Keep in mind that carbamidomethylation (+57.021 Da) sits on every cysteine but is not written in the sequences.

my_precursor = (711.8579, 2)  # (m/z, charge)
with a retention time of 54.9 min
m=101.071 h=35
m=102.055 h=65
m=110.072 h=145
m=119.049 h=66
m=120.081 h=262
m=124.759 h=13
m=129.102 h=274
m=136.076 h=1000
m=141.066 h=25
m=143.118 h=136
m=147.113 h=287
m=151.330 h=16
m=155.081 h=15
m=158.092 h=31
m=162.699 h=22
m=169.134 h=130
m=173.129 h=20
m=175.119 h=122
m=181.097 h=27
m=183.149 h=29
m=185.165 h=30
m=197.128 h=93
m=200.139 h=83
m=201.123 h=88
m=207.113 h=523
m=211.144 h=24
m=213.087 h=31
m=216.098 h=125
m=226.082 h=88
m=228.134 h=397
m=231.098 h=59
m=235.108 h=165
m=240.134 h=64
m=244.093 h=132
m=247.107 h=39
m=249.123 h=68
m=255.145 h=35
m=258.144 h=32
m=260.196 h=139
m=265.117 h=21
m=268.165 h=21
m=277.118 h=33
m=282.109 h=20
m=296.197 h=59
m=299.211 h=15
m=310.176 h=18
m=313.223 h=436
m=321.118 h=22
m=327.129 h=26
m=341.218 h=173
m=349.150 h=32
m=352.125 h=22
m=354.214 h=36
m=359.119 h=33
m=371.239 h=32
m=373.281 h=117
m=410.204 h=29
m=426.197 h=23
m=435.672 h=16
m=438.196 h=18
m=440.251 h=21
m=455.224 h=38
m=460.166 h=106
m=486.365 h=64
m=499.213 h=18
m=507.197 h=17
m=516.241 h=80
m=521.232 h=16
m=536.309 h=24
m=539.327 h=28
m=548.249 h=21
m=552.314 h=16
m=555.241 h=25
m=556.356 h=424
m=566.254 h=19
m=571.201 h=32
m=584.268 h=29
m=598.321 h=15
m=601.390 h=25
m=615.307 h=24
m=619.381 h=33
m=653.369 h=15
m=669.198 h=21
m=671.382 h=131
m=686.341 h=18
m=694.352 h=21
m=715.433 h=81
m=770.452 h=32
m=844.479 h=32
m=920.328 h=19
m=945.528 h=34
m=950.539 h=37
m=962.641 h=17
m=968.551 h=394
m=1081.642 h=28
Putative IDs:
* YANETENDILLK	almost certain, 99%
Modified residues: none; Calculated monoisotopic mass: 1421.7038 Da; Error: -1.8 ppm; Matched intensity: 37%; Backbone bonds with an ion: 10 of 11; Precursor neutral mass: 1421.701 Da; Cleavage: one end was not made by the enzyme; Residues whose order the peaks leave open: Y1-A2
Peak assignments:
m/z 147.11: y1+
m/z 260.20: y2+
m/z 373.28: y3+
m/z 486.37: y4+
m/z 601.39: y5+
m/z 715.43: y6+
m/z 844.48: y7+
m/z 945.53: y8+
m/z 235.11: b2+
m/z 349.15: b3+
m/z 129.10: y1-H2O+
m/z 920.33: b8-NH3+
m/z 207.11: a2+
m/z 359.12: int END
m/z 460.17: int TEND
m/z 102.06: immonium E
m/z 136.08: immonium Y

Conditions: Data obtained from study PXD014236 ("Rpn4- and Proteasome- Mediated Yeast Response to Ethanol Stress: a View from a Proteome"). The sample was prepared from Saccharomyces cerevisiae. Baker's yeast strains (wild type, RPN4 deletion, and reduced-proteasome PRE1 promoter mutant) were exposed briefly to ethanol. The proteomes were compared to see how the ubiquitin-proteasome system and Rpn4 shape the ethanol stress response. Cells lysed by sonication in ProteaseMAX, reduced, alkylated, trypsin digested, desalted on Oasis HLB. Nano LC C18 (120 min gradient) on Q Exactive HF, DDA top 15. Experimental condition: medium: YPD. Proteolysis: trypsin. Spectra from Q Exactive HF.